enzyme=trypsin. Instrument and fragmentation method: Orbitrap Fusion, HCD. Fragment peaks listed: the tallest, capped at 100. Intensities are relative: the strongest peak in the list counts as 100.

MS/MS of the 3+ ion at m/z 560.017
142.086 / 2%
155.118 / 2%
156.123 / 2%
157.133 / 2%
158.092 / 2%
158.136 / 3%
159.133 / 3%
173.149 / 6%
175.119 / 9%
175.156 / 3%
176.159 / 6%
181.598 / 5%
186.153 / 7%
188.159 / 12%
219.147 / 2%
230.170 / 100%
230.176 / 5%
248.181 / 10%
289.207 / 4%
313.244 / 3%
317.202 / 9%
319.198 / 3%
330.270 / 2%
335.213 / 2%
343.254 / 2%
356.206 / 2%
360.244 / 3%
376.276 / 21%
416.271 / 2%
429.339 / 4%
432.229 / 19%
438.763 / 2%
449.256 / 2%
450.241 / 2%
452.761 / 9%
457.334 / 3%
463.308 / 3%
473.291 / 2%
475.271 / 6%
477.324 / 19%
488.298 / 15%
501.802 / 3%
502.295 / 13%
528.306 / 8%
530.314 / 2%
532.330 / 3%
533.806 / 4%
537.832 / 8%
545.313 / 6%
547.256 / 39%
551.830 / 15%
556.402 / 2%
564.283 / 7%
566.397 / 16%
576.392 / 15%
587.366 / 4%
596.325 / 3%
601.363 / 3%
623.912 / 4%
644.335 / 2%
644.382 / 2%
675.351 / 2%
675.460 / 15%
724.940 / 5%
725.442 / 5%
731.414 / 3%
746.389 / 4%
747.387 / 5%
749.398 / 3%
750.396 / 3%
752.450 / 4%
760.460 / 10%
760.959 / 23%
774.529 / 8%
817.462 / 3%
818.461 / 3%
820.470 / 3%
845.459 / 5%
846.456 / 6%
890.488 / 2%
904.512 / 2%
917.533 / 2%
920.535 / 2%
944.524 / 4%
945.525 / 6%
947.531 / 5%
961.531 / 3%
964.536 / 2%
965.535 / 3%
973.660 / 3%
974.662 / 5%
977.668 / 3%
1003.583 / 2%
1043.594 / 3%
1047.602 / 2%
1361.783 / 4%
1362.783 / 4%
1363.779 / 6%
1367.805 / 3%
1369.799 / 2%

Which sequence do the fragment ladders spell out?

In neutral form, the 3+ precursor at m/z 560.017 has a mass of 1677.029 Da.

y ions, from the C-terminus, starting at water plus a proton (19.018):
y1 376.276: +357.258 = K(+229.16)
y2 477.324: +101.048 = T
y3 576.392: +99.068 = V
y4 675.460: +99.068 = V
y5 774.529: +99.069 = V
From the last y ion up to MH+: 903.51 = an unresolved gap

Starting from a proton (1.007), the b series reads from the N-terminus:
b1 317.202: +316.195 = S with the terminal +229.16
b2 432.229: +115.027 = D
b3 547.256: +115.027 = D
b4 904.512: +357.256 = K(+229.16)
b5 1003.583: +99.071 = V

It matches [TMT6plex]-SDDK[TMT6plex]VVVTK[TMT6plex], which is 1677.028 Da by calculation.

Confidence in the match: 99%
Peak labels:
230.170,whole tag
547.256,b3
376.276,y1
477.324,y2
432.229,b2
566.397,y6++
675.460,y4
576.392,y3
551.830,b6++
502.295,b5++
452.761,b4++
317.202,b1
774.529,y5
623.912,y7++
289.207,a1
601.363,b7++
904.512,b4
556.402,K[TMT6plex]VV internal
1003.583,b5